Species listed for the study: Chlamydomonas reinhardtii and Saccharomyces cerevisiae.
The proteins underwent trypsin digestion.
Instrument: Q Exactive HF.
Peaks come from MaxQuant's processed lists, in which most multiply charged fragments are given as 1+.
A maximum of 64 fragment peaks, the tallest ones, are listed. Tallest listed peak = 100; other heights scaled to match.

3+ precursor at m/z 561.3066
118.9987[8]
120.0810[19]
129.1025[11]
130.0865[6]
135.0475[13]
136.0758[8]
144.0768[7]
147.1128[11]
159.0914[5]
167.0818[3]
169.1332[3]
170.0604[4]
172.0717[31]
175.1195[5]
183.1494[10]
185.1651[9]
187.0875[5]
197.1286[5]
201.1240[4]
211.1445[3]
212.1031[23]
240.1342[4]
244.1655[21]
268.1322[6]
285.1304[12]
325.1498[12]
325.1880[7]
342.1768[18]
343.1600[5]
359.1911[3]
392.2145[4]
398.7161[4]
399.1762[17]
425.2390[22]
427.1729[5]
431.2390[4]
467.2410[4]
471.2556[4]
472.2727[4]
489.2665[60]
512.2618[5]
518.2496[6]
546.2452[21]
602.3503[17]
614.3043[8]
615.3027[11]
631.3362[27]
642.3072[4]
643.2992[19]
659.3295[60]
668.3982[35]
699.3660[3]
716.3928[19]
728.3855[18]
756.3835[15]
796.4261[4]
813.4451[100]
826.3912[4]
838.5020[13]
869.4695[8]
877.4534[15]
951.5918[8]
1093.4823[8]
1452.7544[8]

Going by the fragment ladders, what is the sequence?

The precursor m/z of 561.3066 at charge 3+ translates to a neutral mass of 1680.898 Da.

y ladder, read from the C-terminal end, beginning with water plus a proton (19.018):
y1 147.1128: +128.0950 = K
y? 392.2145: +245.1017 = a gap that may be M + N (this step gives no order)
y? 489.2665: +97.0520 = P
y? 602.3503: +113.0838 = L/I
y? 716.3928: +114.0425 = N
y? 813.4451: +97.0523 = P
What remains between the final y ion and the whole peptide (MH+)? 868.46 = unidentified residues

Here is the b series, read from the N-terminus and starting from a proton (1.007):
b? 399.1762: +398.1689 = unidentified residues
b? 546.2452: +147.0690 = F
b? 659.3295: +113.0843 = L/I
b? 756.3835: +97.0540 = P
b? 869.4695: +113.0860 = L/I

These singly charged ions give only part of the sequence: (398.1689 Da)FLPLPNLP(245.1017 Da)K. Read L as L or I.

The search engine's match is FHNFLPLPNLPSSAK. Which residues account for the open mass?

398.1689 Da is FHN, whose residues add up to 398.170.
245.1017 Da is SSA, whose residues add up to 245.101.
Calculated mass 1680.899 Da; observed 1680.898 Da.

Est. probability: 99%
Ion assignments: 147.1128 (y1); 392.2145 (y4); 489.2665 (y5); 602.3503 (y6); 716.3928 (y7); 813.4451 (y8); 399.1762 (b3); 546.2452 (b4); 659.3295 (b5); 756.3835 (b6); 869.4695 (b7); 129.1025 (y1-H2O); 130.0865 (y1-NH3); 201.1240 (y2-NH3); 471.2556 (y5-H2O); 699.3660 (y7-NH3); 796.4261 (y8-NH3); 398.7161 (y8-NH3^2); 642.3072 (b5-NH3); 518.2496 (a4); 631.3362 (a5); 728.3855 (a6); 183.1494 (LP-CO internal); 211.1445 (LP internal); 212.1031 (PN internal); 325.1880 (LPN internal); 343.1600 (PSSA internal); 512.2618 (HNFL internal); 120.0810 (immonium F)